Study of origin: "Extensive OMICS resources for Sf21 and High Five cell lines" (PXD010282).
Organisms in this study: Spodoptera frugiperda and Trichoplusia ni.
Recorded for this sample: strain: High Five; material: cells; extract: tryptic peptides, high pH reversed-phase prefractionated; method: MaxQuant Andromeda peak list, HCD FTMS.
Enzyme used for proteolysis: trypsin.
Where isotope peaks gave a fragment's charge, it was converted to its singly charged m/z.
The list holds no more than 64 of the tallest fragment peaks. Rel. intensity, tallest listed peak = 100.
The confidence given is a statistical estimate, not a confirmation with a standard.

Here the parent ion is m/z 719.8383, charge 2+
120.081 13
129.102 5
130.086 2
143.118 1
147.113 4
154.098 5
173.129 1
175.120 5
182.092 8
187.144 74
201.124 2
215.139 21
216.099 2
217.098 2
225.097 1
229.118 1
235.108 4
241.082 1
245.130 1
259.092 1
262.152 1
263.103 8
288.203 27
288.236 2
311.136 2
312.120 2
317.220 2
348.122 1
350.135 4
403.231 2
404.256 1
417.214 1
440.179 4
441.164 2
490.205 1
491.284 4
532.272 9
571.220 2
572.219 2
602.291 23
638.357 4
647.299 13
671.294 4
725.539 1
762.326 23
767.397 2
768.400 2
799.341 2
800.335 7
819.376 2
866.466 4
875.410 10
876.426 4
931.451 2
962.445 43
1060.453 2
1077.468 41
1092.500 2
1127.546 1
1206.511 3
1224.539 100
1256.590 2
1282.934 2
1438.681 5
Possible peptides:
- TIFDSLDDEDLR (almost certain, 99%)
Monoisotopic mass: 1437.6624 Da
Matched intensity: 75%
Bond coverage: 10 of 11
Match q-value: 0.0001
Organism: Trichoplusia ni
Residues the ladder does not order: T1-I2
Peak annotations: 120.081 (imm. F), 173.129 (int. SL-CO), 175.120 (y1), 187.144 (a2), 201.124 (int. SL), 215.139 (b2), 229.118 (int. LD), 235.108 (int. FD-CO), 263.103 (int. FD), 288.203 (y2), 350.135 (int. FDS), 403.231 (y3), 532.272 (y4), 647.299 (y5), 762.326 (y6), 875.410 (y7), 962.445 (y8), 1060.453 (y9-NH3), 1077.468 (y9), 1224.539 (y10)